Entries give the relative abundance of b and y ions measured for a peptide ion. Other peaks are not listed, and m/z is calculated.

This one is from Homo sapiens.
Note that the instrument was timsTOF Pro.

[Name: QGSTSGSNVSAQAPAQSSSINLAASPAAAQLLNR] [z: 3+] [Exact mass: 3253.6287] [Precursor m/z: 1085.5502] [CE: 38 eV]
MZ	Abund	Ion
477.280	44	y9 2+
515.330	23	y4
643.389	47	y5
714.426	35	y6
785.463	28	y7
818.364	16	b9
848.971	100	y17 2+
953.553	35	y9
1040.561	38	y21 2+
1040.585	27	y10
1076.079	32	y22 2+
1104.492	42	b12
1111.622	56	y11
1175.529	43	b13
1182.659	39	y12
END

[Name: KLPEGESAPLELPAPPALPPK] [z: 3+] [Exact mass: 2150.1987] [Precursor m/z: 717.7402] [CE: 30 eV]
MZ	Abund	Ion
242.186	77	b2
341.218	61	y3
395.745	34	y8 2+
444.271	100	y9 2+
455.237	78	b9 2+
511.779	85	b10 2+
576.301	66	b11 2+
632.843	44	b12 2+
681.369	44	b13 2+
719.445	31	y7
790.482	18	y8
812.415	41	b8
887.535	40	y9
909.468	38	b9
1129.662	27	y11
1151.594	23	b11
1264.678	37	b12
END

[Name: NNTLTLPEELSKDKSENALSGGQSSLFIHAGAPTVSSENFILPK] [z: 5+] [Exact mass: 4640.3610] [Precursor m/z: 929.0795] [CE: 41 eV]
MZ	Abund	Ion
244.166	65	y2
330.141	100	b3
357.250	41	y3
470.334	17	y4
617.402	35	y5
657.357	30	b6
731.445	16	y6
860.488	36	y7
947.520	40	y8
992.995	38	b18 2+
1034.552	28	y9
1049.537	27	b19 2+
END

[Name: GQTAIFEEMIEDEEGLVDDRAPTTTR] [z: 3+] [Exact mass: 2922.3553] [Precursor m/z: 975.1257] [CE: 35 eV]
MZ	Abund	Ion
358.172	88	b4
459.244	92	y8 2+
471.256	49	b5
747.367	83	b7
837.900	100	y15 2+
876.410	68	b8
902.421	81	y16 2+
958.963	70	y17 2+
END

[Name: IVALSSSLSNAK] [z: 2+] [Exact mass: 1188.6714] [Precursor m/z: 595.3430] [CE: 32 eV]
MZ	Abund	Ion
284.197	100	b3
332.193	60	y3
397.281	67	b4
419.225	64	y4
484.313	44	b5
532.309	42	y5
619.341	42	y6
706.373	90	y7
793.405	74	y8
906.489	64	y9
977.526	84	y10
1043.573	18	b11
1076.595	35	y11
END

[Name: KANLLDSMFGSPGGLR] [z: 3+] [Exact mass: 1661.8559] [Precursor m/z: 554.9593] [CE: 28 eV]
MZ	Abund	Ion
250.153	91	y5 2+
402.246	50	y4
427.266	100	b4
499.299	25	y5
540.350	32	b5
586.331	77	y6
643.352	75	y7
655.377	53	b6
742.409	56	b7
790.421	29	y8
873.450	31	b8
921.461	29	y9
1020.518	42	b9
END

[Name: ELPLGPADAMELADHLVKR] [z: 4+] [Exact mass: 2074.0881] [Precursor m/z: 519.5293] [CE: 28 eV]
MZ	Abund	Ion
402.282	32	y3
476.290	100	y8 2+
510.292	37	b5
515.366	75	y4
540.812	68	y9 2+
606.332	44	y10 2+
641.850	50	y11 2+
652.425	41	y5
699.364	16	y12 2+
767.452	19	y6
838.489	20	y7
864.446	10	b9
868.462	16	y16 2+
END

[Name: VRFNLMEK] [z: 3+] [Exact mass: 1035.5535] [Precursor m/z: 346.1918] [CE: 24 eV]
MZ	Abund	Ion
256.177	53	b2
276.155	86	y2
403.245	50	b3
407.196	52	y3
469.250	37	y7 2+
517.288	60	b4
630.372	100	b5
END